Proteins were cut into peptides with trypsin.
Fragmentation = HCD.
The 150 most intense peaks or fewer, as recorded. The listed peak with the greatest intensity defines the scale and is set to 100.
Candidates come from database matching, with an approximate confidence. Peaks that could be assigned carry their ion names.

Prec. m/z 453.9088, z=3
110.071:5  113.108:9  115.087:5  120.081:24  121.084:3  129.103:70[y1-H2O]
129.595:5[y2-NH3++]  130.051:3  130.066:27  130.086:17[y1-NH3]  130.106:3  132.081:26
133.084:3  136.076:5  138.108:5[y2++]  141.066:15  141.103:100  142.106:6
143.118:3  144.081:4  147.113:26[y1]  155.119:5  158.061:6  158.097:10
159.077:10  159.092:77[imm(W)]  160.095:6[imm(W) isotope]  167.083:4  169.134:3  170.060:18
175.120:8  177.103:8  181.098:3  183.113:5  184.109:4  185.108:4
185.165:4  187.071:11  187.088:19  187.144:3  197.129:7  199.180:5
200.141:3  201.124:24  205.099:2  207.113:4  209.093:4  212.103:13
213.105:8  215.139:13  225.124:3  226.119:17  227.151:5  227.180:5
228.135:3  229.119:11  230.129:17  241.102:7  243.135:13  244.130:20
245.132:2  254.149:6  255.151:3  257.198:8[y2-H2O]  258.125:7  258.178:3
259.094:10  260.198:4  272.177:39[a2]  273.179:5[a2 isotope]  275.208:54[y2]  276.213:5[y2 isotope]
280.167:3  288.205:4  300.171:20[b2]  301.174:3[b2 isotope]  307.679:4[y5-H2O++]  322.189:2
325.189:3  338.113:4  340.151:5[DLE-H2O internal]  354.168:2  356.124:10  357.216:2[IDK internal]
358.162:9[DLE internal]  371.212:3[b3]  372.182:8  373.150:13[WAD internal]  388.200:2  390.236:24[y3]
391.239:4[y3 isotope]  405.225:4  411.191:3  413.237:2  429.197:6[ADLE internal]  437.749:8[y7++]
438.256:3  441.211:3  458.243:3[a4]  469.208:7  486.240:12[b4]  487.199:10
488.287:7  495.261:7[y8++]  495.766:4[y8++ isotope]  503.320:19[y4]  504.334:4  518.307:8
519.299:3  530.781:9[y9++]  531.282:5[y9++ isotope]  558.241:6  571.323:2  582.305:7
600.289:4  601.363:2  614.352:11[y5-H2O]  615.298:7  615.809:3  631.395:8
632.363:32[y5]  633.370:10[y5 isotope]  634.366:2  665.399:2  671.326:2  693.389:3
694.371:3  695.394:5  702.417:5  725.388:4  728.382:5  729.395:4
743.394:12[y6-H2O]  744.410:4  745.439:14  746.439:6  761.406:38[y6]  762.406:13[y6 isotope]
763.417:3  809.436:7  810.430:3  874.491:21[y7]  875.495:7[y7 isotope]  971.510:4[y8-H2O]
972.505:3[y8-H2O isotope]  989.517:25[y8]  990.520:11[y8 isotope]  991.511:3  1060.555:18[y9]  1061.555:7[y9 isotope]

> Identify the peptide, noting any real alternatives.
{"LWADLEEIDKK": 0.98}

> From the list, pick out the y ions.
y1, y2, y3, y4, y5, y6, y7, y8 and y9.

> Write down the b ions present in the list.
b2, b3 and b4.

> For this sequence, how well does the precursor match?
Referenced to the computed m/z of 453.9100, the error is -2.7 ppm.